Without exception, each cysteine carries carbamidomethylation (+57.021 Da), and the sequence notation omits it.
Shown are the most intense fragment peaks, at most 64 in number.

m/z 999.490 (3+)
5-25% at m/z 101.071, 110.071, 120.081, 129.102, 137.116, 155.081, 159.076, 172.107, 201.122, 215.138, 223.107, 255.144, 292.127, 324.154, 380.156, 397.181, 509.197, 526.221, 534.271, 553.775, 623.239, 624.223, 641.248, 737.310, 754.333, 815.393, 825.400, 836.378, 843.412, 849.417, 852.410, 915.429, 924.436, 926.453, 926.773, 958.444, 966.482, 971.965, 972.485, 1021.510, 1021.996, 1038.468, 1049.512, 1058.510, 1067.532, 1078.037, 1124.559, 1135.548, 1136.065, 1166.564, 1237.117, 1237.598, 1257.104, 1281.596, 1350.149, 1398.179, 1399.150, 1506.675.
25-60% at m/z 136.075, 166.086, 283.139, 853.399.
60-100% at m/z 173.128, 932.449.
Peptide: SLPGQNEDLVLTGYQVDKNKDDELTGF at M+1 [0.90]
Monoisotopic mass: 2994.4458 Da
Bond coverage: 14 of 26
Neutral mass: 2995.448 Da (M+1 peak)
Annotated peaks:
166.086: y1
223.107: y2
324.154: y3
924.436: y8
1038.468: y9
1166.564: y10
1281.596: y11
915.429: y16²⁺
971.965: y17²⁺
1021.510: y18²⁺
1078.037: y19²⁺
1135.548: y20²⁺
1257.104: y22²⁺
1398.179: y25²⁺
932.449: y25³⁺
201.122: b2
173.128: a2
283.139: internal PGQ
397.181: internal PGQN
526.221: internal PGQNE
641.248: internal PGQNED
101.071: immonium Q
120.081: immonium F
136.075: immonium Y

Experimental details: The sample analysed here came from Homo sapiens. Sample details: material: cell lysate; method: SILAC, Q Exactive; silac pair: MCF-10A vs MCF-7. Ions fragmented via HCD.